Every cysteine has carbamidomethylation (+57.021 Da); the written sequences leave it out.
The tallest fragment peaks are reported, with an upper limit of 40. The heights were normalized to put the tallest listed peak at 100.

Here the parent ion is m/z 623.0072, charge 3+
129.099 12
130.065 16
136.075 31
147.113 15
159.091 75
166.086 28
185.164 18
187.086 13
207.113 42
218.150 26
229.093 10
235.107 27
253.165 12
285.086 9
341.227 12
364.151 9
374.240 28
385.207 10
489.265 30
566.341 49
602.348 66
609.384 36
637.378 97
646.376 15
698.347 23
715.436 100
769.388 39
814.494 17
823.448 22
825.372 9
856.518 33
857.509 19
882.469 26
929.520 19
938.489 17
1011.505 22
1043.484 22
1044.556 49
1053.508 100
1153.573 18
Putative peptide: LRAPQAWDDVLLDGVAK (almost certain)
PTMs: none
Mass error: -0.1 ppm
Cleavages seen: 12 of 16
Protein match: Amino-acid acetyltransferase, mitochondrial (SMACR_00870, A0A8S9A559)
Location: 160-176
Species: Sordaria macrospora
Order not fixed by the main ion series: L1-A3, P4-Q5, G14-V15
Fragment matches: y7 (715.436), b9 (1053.508), b6 (637.378), W immonium (159.091), y6 (602.348), b5 (566.341), y10 (1044.556), a6 (609.384), y5 (489.265), y4 (374.240), y2 (218.150), b7 (823.448), y9 (929.520), y8 (814.494), b8 (938.489), y1 (147.113), b2-17 (253.165), b3 (341.227), internal LDGV (385.207)

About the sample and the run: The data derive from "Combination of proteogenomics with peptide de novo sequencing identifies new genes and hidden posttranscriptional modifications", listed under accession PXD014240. Sample source (organism): Sordaria macrospora. The sample: strain: R19027 (wild type); genotype: wild type; genome: PRJNA391581; material: mycelium; time: 7 days; medium: BMM liquid medium; method: trypsin digestion, pH 8. Digestion was done with trypsin.